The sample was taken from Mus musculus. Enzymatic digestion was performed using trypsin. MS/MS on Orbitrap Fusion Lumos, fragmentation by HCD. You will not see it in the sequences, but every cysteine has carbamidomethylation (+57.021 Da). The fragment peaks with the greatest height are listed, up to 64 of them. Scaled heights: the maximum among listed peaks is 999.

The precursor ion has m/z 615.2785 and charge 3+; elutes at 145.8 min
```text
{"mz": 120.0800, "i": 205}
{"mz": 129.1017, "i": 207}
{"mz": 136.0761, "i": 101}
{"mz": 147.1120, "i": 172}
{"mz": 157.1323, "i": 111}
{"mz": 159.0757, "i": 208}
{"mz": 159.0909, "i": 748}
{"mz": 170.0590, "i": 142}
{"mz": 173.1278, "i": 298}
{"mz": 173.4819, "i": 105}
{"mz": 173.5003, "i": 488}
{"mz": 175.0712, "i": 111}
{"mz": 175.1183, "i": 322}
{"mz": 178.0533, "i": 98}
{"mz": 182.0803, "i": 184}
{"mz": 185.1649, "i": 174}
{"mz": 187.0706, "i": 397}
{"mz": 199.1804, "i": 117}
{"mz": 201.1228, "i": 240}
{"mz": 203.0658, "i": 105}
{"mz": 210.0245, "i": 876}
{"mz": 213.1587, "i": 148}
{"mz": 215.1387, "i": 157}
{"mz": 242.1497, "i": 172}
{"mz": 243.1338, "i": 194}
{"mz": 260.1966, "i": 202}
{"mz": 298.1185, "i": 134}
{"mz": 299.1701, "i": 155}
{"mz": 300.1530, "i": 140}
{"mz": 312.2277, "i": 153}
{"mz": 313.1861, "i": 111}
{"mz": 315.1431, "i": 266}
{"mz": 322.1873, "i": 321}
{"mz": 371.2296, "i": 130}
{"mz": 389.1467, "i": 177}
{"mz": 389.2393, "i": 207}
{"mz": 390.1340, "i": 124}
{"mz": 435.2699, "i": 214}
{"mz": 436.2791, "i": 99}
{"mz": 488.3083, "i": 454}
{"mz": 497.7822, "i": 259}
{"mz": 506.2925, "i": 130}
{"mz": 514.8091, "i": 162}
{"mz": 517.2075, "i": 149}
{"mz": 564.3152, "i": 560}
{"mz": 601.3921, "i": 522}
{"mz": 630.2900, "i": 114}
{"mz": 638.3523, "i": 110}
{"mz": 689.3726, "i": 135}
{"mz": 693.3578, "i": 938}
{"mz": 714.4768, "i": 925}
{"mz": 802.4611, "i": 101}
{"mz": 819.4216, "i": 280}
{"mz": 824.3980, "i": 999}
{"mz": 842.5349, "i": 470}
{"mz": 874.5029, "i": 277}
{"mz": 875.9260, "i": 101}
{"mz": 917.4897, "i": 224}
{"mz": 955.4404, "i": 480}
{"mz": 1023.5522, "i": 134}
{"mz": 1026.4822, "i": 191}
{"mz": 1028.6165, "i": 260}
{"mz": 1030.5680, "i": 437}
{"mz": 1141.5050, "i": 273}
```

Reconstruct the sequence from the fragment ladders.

The precursor, m/z 615.2785 with charge state 3+, has neutral mass 1842.814 Da.

We read the y series from the C-terminus, starting from water plus a proton (19.018):
y1 175.1183: +156.1005 = R
y2 322.1873: +147.0690 = F
y3 435.2699: +113.0826 = L/I
y4 564.3152: +129.0453 = E
y5 693.3578: +129.0426 = E
y6 824.3980: +131.0402 = M
y7 955.4404: +131.0424 = M
y8 1026.4822: +71.0418 = A
y9 1141.5050: +115.0228 = D
Interval from the last y ion to the full peptide (MH+): 702.32 = a stretch that the mass alone does not identify

The b ladder begins at 1.007 (a proton) and is read from the N-terminus:
b? 187.0706: +186.0633 = a gap consistent with W, or A + D, or E + G
b? 300.1530: +113.0824 = L/I

Joining the ladders at b 300.1530 and y 1141.5050: 403.17 = a stretch that the mass alone does not identify

Result: [gap 186.0633]L[gap 403.17]DAMMEELFR, incomplete where a mass is shown. Read L as L or I.

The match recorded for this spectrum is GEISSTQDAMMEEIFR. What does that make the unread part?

186.0633: GE, 186.064 by calculation
403.17: SSTQ, 403.170 by calculation
Whole peptide: calculated 1842.813 Da, measured 1842.814.

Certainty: firm
Ion assignments: imm F at 120.08; a2 at 159.08; y1 at 175.12; b2 at 187.07; b3 at 300.15; y2 at 322.19; int(MEE) at 390.13; y3 at 435.27; y4 at 564.32; y5 at 693.36; y6 at 824.40; y7 at 955.44; y8 at 1026.48; y9 at 1141.51